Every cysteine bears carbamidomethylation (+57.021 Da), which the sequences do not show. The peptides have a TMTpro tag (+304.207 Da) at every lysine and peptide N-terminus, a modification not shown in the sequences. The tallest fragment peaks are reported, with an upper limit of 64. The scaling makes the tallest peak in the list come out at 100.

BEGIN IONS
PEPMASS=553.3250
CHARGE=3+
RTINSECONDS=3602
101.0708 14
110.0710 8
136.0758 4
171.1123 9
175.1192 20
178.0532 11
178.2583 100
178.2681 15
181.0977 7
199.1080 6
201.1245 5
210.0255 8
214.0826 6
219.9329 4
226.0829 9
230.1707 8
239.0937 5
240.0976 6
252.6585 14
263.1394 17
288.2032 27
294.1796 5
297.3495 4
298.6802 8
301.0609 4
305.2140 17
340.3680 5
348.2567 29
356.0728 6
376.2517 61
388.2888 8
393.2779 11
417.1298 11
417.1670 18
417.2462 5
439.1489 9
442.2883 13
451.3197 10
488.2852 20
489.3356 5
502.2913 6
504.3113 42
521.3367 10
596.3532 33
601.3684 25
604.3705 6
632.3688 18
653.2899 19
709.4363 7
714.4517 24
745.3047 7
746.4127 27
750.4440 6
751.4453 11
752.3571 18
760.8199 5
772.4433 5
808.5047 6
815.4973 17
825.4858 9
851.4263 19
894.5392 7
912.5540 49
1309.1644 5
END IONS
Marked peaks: 175.12 y(1) +R | 288.20 y(2) +L | 417.25 y(3) +E | 488.29 y(4) +A | 601.37 y(5) +L | 714.45 y(6) +L | 815.50 y(7) +T | 912.55 y(8) +P | 376.25 b(1) +A | 504.31 b(2) +Q | 632.37 b(3) +Q | 746.41 b(4) +N | 894.54 y(8)-H2O | 348.26 a(1) | 604.37 a(3) | 171.11 internal PT-CO | 181.10 internal PT-H2O | 199.11 internal PT | 101.07 immonium Q | 305.21 intact tag
ID: AQQNPTLLAELR
Confidence: confident, 99%
Modifications: only the fixed ones; Molecular formula: C66[13C]7H125N19[15N]2O22; Theoretical neutral mass: 1656.9484 Da; Precursor error: +2.9 ppm; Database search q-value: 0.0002; Species: Mus musculus; Neutral mass: 1656.953 Da; Order not shown by the fragments: none

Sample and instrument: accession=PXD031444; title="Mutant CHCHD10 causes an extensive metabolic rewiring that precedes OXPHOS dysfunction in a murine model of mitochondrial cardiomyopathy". Sample: Mus musculus. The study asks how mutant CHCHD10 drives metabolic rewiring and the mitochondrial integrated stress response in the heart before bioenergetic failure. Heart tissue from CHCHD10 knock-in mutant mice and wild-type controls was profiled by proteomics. Conditions of this sample: material: heart. Digested with trypsin. Fragment spectra were generated by HCD and measured on Orbitrap Fusion Lumos.